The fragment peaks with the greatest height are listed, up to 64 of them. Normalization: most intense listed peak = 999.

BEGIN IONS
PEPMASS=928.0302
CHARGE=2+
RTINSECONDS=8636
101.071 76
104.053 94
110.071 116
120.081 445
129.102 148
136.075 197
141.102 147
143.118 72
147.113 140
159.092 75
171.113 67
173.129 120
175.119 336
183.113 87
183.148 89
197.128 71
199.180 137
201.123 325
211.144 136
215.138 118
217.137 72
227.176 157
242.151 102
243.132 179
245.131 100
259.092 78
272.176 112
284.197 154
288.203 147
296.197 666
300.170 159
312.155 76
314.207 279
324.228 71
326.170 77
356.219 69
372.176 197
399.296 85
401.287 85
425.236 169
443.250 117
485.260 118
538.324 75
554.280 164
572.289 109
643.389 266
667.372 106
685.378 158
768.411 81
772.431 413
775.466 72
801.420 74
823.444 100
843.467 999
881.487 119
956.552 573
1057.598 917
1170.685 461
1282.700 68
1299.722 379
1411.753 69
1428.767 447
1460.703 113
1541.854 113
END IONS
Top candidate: LSLLEELTLAENQLLR
Estimated probability: 99%
Modifications: none; Matched intensity: 70%; Bond coverage: 13 of 15; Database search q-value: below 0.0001; Protein: Mimecan (Ogn, Q62000); Residues: 166-181; Protein's organism: Mus musculus; Precursor neutral mass: 1854.046 Da; Residues the ladder does not order: L1-S2, N12-Q13
Annotated peaks: 101.071 (Q immonium), 173.129 (a2), 175.119 (y1), 183.113 (b2-H2O), 197.128 (internal-LT-H2O), 199.180 (internal-LL-CO), 201.123 (b2), 215.138 (internal-LT), 227.176 (internal-LL), 242.151 (internal-QL), 243.132 (internal-LE), 259.092 (internal-EE), 288.203 (y2), 296.197 (b3-H2O), 314.207 (b3), 356.219 (internal-LLE), 372.176 (internal-LEE), 401.287 (y3), 443.250 (internal-SLLE), 485.260 (internal-LLEE), 538.324 (b5-H2O), 643.389 (y5), 667.372 (b6-H2O), 685.378 (b6), 772.431 (y6), 843.467 (y7), 956.552 (y8), 1057.598 (y9), 1170.685 (y10), 1282.700 (y11-NH3), 1299.722 (y11), 1411.753 (y12-NH3), 1428.767 (y12), 1541.854 (y13)

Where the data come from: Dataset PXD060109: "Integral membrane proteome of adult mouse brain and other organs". Sample organism: Mus musculus. Sample conditions: genotype: wild type; material: lung; extract: integral membrane fraction (carbonate-extracted); time: adult. Protease used: trypsin.